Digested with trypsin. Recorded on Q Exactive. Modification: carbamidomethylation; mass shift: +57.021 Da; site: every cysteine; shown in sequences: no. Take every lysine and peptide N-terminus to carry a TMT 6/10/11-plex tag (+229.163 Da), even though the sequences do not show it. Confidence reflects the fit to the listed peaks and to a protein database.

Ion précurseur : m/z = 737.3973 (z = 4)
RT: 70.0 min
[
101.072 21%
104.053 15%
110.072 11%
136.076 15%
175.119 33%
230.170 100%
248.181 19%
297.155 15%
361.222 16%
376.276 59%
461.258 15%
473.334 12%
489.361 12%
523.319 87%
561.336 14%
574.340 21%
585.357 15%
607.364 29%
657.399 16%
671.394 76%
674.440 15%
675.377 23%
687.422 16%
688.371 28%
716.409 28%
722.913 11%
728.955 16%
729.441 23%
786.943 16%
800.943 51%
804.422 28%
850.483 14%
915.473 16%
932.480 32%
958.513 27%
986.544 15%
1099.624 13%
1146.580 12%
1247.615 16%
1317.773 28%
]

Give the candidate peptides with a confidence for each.
TEIDKPAQMQVTDVQENSISVR
Conf.: 99%
Not ruled out: nothing close

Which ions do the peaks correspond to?
ion	m/z
Q immonium	101.072
M immonium	104.053
y1	175.119
cleaved tag	230.170
int(PAQ)	297.155
y3	361.222
b5++	523.319
y5	561.336
b7++	607.364
b8++	671.394
y6	675.377
b4	688.371
b10++	800.943
y7	804.422
b11++	850.483
y8	932.480
b13++	958.513
y10	1146.580
y11	1247.615
Probable second peptide in the scan: SGSLLNNAIK (2+), giving y1 376.276, b3 461.258, y2 489.361, b4 574.340, y4 674.440, b5 687.422, b8 986.544